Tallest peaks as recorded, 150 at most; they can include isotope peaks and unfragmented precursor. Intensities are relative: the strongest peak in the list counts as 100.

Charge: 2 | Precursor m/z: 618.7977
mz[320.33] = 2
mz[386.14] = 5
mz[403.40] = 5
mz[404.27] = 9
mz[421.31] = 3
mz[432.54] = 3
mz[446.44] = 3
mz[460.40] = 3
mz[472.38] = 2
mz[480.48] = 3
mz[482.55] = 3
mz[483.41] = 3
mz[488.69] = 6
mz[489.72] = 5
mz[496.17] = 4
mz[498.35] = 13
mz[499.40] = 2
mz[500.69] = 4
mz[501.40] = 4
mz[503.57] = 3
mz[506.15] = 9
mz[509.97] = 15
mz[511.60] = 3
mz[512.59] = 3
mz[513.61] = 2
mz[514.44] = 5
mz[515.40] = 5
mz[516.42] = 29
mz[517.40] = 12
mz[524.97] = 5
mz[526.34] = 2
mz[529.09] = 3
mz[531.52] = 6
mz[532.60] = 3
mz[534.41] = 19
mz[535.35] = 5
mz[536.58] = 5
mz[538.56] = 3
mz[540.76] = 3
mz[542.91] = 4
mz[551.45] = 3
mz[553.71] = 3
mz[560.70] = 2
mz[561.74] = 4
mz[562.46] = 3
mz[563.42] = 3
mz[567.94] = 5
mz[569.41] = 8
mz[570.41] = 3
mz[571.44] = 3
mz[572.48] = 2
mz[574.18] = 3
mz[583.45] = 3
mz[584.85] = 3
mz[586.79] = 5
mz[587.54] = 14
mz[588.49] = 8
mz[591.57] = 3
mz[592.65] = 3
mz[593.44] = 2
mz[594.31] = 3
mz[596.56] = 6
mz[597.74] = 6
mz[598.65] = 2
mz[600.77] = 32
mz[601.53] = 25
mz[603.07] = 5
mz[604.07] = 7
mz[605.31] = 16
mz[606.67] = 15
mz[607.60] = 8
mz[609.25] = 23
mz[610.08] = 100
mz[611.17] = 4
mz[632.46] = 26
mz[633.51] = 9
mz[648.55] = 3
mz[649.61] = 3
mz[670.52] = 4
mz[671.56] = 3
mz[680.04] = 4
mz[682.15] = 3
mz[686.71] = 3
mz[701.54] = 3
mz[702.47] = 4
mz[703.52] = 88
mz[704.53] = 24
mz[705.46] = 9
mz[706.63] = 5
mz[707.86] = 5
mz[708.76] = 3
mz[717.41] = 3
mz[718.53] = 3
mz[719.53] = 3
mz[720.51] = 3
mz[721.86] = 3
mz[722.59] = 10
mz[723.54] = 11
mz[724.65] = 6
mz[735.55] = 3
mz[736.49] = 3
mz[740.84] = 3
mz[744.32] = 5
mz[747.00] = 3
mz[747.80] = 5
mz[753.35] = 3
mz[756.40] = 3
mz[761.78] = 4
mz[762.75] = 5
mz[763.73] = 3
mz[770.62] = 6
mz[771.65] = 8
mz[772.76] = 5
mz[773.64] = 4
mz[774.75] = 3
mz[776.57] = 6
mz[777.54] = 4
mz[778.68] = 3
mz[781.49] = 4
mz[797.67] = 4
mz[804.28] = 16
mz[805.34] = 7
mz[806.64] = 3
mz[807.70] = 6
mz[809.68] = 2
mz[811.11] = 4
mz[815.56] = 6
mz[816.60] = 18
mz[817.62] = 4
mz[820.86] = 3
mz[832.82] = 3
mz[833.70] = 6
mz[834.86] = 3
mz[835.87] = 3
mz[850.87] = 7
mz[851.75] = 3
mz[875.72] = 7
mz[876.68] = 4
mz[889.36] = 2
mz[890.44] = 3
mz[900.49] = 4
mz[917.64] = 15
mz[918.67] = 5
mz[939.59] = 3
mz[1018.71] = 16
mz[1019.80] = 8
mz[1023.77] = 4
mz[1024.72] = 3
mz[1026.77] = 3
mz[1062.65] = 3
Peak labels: 320.33 = b3, 404.27 = y3, 421.31 = b4, 509.97 = y9++, 516.42 = b5-H2O, 517.40 = y4, 534.41 = b5, 535.35 = b5 isotope, 605.31 = b6, 610.08 = precursor-H2O++, 632.46 = y5, 633.51 = y5 isotope, 702.47 = b7-H2O, 703.52 = y6, 704.53 = y6 isotope, 815.56 = b8-H2O, 816.60 = y7, 817.62 = y7 isotope, 917.64 = y8, 918.67 = y8 isotope, 1018.71 = y9, 1019.80 = y9 isotope, 1062.65 = b10
Peptide call: SMTTIADLNDR, 99%
Chemical formula: C49H85N15O20S
Calculated mass: 1235.5816 Da
Precursor mass error: -0.6 ppm
Bonds covered: 8 of 10
Neutral mass: 1235.581 Da
Order not shown by the fragments: S1-M2, N9-D10

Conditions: The material is from Selaginella moellendorffii. Recorded for this sample: run type: fraction series; material: green tissue; extract: native protein extract, size exclusion chromatography; fraction: SEC fraction 26. The digesting enzyme was trypsin. Spectrometer: Orbitrap Fusion Lumos. Fragments were measured at unit resolution, so match them within 0.5 m/z.